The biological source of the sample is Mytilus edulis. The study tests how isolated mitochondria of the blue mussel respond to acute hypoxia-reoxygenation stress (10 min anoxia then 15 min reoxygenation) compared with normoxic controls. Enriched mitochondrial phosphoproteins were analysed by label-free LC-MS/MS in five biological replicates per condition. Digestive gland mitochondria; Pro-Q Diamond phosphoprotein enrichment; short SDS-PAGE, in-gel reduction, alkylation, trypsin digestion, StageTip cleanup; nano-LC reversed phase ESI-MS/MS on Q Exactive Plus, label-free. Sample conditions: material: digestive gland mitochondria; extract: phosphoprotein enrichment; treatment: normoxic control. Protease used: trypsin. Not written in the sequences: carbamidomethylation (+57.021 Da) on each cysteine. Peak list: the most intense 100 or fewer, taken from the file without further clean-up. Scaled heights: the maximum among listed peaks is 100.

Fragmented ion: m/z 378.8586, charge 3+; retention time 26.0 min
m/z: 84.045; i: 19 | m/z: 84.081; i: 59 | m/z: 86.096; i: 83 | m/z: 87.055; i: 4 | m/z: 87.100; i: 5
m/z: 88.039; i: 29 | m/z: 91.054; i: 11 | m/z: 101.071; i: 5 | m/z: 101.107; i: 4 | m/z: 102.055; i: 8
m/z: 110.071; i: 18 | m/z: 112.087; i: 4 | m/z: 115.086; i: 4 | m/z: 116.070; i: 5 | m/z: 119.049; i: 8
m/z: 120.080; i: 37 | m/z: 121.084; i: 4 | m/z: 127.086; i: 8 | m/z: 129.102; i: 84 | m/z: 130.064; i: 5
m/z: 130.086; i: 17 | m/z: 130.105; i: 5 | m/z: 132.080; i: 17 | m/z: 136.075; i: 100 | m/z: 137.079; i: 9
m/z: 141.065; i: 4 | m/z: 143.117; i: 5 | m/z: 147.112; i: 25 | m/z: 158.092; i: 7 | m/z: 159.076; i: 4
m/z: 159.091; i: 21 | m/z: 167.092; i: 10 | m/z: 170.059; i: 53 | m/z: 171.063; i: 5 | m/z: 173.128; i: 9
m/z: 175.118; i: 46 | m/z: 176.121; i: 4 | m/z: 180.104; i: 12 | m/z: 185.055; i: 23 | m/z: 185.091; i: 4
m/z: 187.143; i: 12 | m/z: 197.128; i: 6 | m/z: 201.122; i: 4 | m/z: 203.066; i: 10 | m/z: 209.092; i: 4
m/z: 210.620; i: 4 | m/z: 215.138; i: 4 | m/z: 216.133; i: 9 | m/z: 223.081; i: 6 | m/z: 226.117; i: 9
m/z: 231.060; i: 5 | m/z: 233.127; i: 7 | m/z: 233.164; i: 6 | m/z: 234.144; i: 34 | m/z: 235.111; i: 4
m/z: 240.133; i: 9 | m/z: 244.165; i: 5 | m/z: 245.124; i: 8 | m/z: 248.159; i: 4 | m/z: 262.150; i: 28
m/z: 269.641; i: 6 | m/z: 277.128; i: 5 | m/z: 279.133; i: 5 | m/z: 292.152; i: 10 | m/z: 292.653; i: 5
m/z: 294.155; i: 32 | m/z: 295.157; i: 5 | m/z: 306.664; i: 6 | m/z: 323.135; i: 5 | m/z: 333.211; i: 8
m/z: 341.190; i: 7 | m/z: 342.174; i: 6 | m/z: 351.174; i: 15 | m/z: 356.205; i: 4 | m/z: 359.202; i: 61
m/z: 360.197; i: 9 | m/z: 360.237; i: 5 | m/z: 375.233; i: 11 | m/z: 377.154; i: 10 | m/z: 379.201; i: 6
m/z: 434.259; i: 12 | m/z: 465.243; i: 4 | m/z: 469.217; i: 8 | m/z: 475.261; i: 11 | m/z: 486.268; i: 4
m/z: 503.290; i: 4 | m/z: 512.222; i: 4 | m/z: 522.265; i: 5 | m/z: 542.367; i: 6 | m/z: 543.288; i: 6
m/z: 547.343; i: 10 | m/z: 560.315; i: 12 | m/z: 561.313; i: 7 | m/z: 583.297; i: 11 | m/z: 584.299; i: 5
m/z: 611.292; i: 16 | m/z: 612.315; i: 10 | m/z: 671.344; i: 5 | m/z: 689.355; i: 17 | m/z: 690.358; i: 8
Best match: DDDNKLTVSK 99%
Mods: none
Molecular formula: C46H79N13O20
Calculated mass: 1133.5564 Da
Precursor mass error: -2.2 ppm
Bonds covered: 6 of 9
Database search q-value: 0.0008
Protein match: Dolichyl-diphosphooligosaccharide--protein glycosyltransferase subunit 1 (MEDL_18296, A0A8S3R481)
Protein positions: 642-651
Organism: Mytilus edulis
Measured neutral mass: 1133.554 Da
Assigned peaks:
mz,ion
147.112,y1
234.144,y2
333.211,y3
434.259,y4
547.343,y5
231.060,b2
129.102,y1-H2O
130.086,y1-NH3
216.133,y2-H2O
88.039,a1
203.066,a2
84.081,imm. K-NH3
86.096,imm. L/I
87.055,imm. N
101.107,imm. K
87.100,imm. L/I isotope
130.105,y1-H2O isotope